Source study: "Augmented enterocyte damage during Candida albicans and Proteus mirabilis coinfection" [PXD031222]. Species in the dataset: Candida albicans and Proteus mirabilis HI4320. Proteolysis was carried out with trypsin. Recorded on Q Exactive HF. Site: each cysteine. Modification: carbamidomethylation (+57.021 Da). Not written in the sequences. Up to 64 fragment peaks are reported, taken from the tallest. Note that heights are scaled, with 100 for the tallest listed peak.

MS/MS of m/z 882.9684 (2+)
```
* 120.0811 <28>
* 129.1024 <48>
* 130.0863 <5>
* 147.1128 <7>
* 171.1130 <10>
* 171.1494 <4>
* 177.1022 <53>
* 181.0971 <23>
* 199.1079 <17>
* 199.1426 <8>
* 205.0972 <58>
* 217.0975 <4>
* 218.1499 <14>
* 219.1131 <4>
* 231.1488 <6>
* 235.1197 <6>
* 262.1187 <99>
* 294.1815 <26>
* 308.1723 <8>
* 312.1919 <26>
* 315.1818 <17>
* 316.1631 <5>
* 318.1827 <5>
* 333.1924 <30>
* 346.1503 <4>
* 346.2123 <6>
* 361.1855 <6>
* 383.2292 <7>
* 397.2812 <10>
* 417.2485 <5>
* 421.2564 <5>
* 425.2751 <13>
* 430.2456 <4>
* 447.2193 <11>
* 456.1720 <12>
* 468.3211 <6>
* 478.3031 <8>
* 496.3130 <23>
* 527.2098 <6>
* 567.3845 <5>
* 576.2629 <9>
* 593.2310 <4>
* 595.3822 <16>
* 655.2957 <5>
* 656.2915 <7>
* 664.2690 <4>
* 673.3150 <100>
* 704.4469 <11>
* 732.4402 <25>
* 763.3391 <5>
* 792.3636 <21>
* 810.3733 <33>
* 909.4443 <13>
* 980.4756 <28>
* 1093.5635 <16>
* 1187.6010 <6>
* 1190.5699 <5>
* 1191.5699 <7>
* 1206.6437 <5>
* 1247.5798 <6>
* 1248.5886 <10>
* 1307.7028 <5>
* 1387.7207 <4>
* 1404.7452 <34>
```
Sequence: GFGVPTLIAVHPENDAK
Assignment confidence: confident
Other possibilities: none close
PTMs: none | Formula: C80H125N21O24 | Theoretical neutral mass: 1763.9206 Da | Cleavages seen: 14 of 16 | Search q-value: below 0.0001
Matched peaks: 147.1128 (y1 +K) | 218.1499 (y2 +A) | 447.2193 (y4 +ND) | 576.2629 (y5 +E) | 673.3150 (y6 +P) | 810.3733 (y7 +H) | 909.4443 (y8 +V) | 980.4756 (y9 +A) | 1093.5635 (y10 +I) | 1206.6437 (y11 +L) | 1307.7028 (y12 +T) | 1404.7452 (y13 +P) | 205.0972 (b2 +GF) | 262.1187 (b3 +G) | 361.1855 (b4 +V) | 129.1024 (y1-18) | 130.0863 (y1-17) | 656.2915 (y6-17) | 792.3636 (y7-18) | 1387.7207 (y13-17) | 177.1022 (a2) | 333.1924 (a4) | 171.1130 (int(AV)) | 181.0971 (int(PT-18)) | 199.1079 (int(PT)) | 235.1197 (int(HP)) | 294.1815 (int(PTL-18)) | 308.1723 (int(AVH)) | 312.1919 (int(PTL)) | 397.2812 (int(LIAV)) | 421.2564 (int(IAVH)) | 425.2751 (int(PTLI)) | 456.1720 (int(PEND)) | 496.3130 (int(PTLIA)) | 527.2098 (int(PENDA)) | 595.3822 (int(PTLIAV)) | 120.0811 (F immonium)